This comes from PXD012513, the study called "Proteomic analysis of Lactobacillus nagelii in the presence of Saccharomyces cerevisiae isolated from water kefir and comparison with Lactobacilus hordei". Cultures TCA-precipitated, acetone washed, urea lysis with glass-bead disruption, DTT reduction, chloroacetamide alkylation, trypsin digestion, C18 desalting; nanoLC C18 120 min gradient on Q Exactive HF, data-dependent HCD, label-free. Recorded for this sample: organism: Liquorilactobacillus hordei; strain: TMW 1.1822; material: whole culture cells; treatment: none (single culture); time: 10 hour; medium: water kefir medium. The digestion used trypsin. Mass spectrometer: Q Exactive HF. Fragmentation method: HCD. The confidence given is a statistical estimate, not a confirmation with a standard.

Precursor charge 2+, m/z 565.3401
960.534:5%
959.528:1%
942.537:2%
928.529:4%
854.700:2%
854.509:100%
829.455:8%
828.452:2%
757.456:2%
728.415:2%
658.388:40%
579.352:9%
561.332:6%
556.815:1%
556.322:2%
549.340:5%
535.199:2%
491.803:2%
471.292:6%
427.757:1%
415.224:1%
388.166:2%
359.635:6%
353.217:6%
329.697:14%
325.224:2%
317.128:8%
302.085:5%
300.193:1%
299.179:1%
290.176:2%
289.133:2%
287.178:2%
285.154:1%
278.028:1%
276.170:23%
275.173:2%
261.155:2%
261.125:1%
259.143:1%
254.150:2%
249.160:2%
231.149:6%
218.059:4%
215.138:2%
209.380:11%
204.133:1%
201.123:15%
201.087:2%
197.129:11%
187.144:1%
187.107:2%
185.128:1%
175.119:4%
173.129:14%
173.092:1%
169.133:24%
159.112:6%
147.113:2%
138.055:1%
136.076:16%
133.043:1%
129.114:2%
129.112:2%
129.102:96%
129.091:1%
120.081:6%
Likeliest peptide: FKPVPTTLAR
How sure: 99%
Theoretical neutral mass: 1128.6655 Da; Error: +0.1 ppm; Share of listed intensity explained: 39%; Bond coverage: 6 of 9; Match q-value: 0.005; Order not shown by the fragments: T6-A9
Fragment annotation: 854.509 y8 | 658.388 y6 | 276.170 b2 | 329.697 y6^2 | 120.081 imm. F | 561.332 y5 | 175.119 y1 | 129.114 imm. R | 491.803 y9^2 | 757.456 y7 | 325.224 internal KPV | 427.757 y8^2 | 259.143 b2-NH3